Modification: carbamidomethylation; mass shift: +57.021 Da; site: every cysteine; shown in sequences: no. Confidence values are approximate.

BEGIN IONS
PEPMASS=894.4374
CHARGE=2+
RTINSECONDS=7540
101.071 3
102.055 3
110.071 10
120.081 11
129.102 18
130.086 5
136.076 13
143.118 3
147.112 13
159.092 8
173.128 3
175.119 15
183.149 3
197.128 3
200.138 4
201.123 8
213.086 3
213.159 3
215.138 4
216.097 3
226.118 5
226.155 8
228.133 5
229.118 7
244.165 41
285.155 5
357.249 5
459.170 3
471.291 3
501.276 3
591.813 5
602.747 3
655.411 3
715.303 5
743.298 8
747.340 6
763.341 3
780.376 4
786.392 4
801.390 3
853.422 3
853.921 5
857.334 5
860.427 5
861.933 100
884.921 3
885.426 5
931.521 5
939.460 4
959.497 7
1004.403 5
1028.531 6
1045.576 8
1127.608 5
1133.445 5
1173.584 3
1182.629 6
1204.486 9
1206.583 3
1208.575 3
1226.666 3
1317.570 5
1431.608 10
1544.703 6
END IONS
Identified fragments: Imm-E = 102.06, Imm-H = 110.07, Imm-F = 120.08, y1-H2O = 129.10, y1-NH3 = 130.09, y1 = 147.11, int. LN-CO = 200.14, a2 = 201.12, y2-H2O = 226.16, int. LN = 228.13, b2 = 229.12, y2 = 244.17, y3 = 357.25, b4 = 459.17, y4 = 471.29, y10²⁺ = 591.81, b10²⁺ = 602.75, y6 = 655.41, a6 = 715.30, b6 = 743.30, y13²⁺ = 780.38, b7 = 857.33, parent-H2O²⁺ = 885.43, y8 = 931.52, b8 = 1004.40, y9-NH3 = 1028.53, y9 = 1045.58, b9 = 1133.45, y10 = 1182.63, b10 = 1204.49, b11 = 1317.57, b12 = 1431.61, b13 = 1544.70
Interpretation: VEDDFHNFEALNLPK
Match probability: 99%
Modifications: none
Formula: C81H118N20O26
Calculated monoisotopic mass: 1786.8526 Da
Mass error: +4.3 ppm
Bond coverage: 12 of 14
Neutral mass: 1786.860 Da
Order not fixed by the main ion series: V1-E2

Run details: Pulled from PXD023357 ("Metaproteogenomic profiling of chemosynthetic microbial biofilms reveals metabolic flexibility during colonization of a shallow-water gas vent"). Experimental condition: organism: microbial mat metagenome (Epsilon- and Gammaproteobacteria); material: filamentous microbial biofilm; setting: shallow-water marine gas vent, about 3 m depth; extract: total protein, Laemmli buffer and urea, in-gel trypsin digest; method: label-free nanoLC-MS/MS, C18, Q Exactive HF, data-dependent acquisition. Protease: trypsin.